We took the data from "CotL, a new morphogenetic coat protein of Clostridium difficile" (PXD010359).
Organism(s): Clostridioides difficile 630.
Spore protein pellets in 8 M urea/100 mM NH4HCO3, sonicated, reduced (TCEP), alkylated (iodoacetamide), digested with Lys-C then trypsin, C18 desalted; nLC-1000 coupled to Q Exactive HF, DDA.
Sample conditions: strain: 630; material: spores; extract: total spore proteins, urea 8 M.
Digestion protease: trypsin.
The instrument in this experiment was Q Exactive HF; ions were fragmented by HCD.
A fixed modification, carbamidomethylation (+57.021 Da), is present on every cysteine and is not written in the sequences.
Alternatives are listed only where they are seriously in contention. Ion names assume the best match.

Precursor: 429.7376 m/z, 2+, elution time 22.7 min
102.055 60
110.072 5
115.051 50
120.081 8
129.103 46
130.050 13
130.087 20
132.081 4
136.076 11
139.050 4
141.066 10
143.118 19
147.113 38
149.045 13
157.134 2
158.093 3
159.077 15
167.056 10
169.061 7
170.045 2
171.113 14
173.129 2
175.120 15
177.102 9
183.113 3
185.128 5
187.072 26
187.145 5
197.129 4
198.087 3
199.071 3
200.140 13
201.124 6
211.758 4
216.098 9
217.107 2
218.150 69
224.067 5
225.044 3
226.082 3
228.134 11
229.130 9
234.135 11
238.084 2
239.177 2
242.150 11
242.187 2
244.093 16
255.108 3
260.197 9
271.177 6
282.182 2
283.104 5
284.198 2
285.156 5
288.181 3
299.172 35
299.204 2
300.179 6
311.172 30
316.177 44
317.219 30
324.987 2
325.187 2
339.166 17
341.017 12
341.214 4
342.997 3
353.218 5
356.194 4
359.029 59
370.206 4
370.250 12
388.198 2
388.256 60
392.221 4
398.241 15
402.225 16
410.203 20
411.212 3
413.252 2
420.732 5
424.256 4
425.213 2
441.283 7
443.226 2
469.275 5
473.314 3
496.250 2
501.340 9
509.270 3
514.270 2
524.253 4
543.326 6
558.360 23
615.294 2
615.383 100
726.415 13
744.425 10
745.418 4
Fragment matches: y1 +K (147.113), y2 +A (218.150), y3 +V (317.219), y4 +A (388.256), y5 +I (501.340), y6 +G (558.360), y7 +G (615.383), y8 +E (744.425), b2 +GG (115.051), b3 +E (244.093), y1-H2O (129.103), y1-NH3 (130.087), y2-H2O (200.140), y2-NH3 (201.124), y8-H2O (726.415), y9-H2O++ (392.221), b3-H2O (226.082), b4-H2O (283.104), a3 (216.098), parent-H2O++ (420.732), internal-GGI (228.134), internal-GIA (242.150), internal-IAV (284.198), internal-GGIA (299.172), E immonium (102.055)
Likeliest peptide: GGEGGIAVAK (prob. 0.99)
Formula: C36H63N11O13
Precursor mass error: -0.0 ppm
Bonds covered: 8 of 9
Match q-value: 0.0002
Neutral mass: 857.461 Da
Residues whose order the peaks leave open: none